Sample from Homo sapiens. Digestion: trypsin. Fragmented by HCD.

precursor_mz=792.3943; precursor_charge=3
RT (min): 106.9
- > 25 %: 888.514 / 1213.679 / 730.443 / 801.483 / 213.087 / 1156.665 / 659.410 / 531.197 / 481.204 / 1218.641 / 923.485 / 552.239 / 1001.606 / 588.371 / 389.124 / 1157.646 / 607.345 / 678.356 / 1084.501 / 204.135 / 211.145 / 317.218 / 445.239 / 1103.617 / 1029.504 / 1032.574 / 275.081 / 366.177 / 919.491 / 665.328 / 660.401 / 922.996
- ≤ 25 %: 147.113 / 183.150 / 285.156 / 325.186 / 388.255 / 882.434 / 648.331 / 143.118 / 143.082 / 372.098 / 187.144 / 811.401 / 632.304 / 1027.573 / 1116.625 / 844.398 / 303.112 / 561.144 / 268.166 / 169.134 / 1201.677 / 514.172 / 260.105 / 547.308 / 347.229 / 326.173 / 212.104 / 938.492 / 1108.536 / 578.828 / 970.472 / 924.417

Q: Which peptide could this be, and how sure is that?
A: [+43.0058]-VC[+57.0215]NNPGLYSNPDLSAAASLALGK 0.99

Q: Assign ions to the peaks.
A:
888.51 y10
1213.68 y13
730.44 y8
801.48 y9
659.41 y7
531.20 b4
1001.61 y11
588.37 y6
389.12 internal-C[+57.0215]NN
607.35 y13(2+)
204.14 y2
317.22 y3
923.00 y19(2+)
147.11 y1
388.26 y4
143.08 b1
632.30 internal-PGLYSN
1116.63 y12
303.11 b2
268.17 internal-PGL
514.17 b4-NH3
326.17 internal-PDL
1108.54 y22-NH3(2+)

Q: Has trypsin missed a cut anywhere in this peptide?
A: There are none.

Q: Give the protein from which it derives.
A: Condensin complex subunit 1 (NCAPD2, Q15021), residues 1021 to 1043.

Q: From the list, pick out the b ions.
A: b1, b2 and b4.